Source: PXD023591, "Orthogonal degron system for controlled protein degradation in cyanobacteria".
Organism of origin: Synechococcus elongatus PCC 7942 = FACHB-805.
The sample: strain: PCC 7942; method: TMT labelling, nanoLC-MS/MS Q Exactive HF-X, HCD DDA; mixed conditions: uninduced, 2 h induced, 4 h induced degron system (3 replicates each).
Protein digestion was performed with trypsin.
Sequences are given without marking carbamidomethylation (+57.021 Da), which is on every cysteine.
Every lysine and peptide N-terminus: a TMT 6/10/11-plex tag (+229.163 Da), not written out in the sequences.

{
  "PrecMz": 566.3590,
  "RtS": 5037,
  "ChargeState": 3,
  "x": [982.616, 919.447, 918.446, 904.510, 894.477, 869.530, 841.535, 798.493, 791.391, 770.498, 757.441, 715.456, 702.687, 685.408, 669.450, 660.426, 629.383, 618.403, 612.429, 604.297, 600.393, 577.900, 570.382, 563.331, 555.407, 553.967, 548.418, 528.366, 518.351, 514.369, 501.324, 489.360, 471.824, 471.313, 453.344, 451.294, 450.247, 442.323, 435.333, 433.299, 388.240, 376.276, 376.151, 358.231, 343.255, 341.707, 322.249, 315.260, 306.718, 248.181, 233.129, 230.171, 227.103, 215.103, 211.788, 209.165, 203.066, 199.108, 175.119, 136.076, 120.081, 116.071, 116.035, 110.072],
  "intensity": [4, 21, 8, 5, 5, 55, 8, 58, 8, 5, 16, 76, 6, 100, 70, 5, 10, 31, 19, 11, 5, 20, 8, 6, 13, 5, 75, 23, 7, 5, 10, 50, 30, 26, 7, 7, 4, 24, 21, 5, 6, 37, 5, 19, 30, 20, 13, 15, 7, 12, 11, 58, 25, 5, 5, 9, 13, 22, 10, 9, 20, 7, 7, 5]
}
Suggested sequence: IQVDLAIPELK
Estimated probability: 99%
Competing matches: none found
Mods: only the fixed ones
Monoisotopic mass: 1696.0541 Da
Mass error: +0.7 ppm
Matched intensity: 51%
Bonds covered: 10 of 10
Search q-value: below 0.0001
Species: Synechococcus elongatus
Observed mass: 1696.055 Da
Order not shown by the fragments: none
Fragment annotation: 199.11 -> PE-CO internal, 215.10 -> VD internal, 227.10 -> PE internal, 230.17 -> whole tag, 315.26 -> a1, 343.26 -> b1, 358.23 -> y4++, 376.28 -> y1, 471.31 -> b2, 489.36 -> y2, 570.38 -> b3, 600.39 -> y3-H2O, 618.40 -> y3, 685.41 -> b4, 715.46 -> y4, 770.50 -> a5, 798.49 -> b5, 841.54 -> a6, 869.53 -> b6, 982.62 -> b7